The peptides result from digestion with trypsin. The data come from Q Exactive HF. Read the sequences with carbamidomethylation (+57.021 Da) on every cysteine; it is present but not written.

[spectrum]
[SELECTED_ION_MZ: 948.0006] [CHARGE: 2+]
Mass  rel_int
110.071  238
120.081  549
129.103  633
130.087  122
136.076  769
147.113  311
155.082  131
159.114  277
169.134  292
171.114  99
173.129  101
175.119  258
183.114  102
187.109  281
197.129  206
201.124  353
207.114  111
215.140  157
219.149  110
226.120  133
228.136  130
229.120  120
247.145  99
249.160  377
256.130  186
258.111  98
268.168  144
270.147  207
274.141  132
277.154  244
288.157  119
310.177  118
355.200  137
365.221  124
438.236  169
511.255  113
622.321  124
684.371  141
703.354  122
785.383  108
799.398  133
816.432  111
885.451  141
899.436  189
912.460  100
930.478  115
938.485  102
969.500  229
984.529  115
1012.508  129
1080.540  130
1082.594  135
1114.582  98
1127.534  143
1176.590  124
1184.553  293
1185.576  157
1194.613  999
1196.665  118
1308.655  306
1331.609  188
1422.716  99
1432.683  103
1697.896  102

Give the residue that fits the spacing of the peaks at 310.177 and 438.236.
gap=128.059; residue=glutamine (Q); residue mass=128.059

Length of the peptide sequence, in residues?
Residues: 17.

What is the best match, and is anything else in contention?
SVSVTLNPQGLDFVQYK
P(correct): 99%
Runners-up: nothing close

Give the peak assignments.
Imm-F at 120.081, y1-H2O at 129.103, y1-NH3 at 130.087, Imm-Y at 136.076, y1 at 147.113, a2 at 159.114, int GL at 171.114, int VT-CO at 173.129, int VT-H2O at 183.114, b2 at 187.109, int TL-H2O at 197.129, int VT at 201.124, int TL at 215.140, int FV-CO at 219.149, int PQ at 226.120, int LN at 228.136, int LD at 229.120, int FV at 247.145, b3-H2O at 256.130, int SVT-H2O at 270.147, b3 at 274.141, int SVT at 288.157, y2 at 310.177, b4-H2O at 355.200, y3 at 438.236, int PQGLD at 511.255, y5 at 684.371, y6 at 799.398, y8 at 969.500, y9-NH3 at 1080.540, y10-H2O at 1176.590, y10 at 1194.613, y11 at 1308.655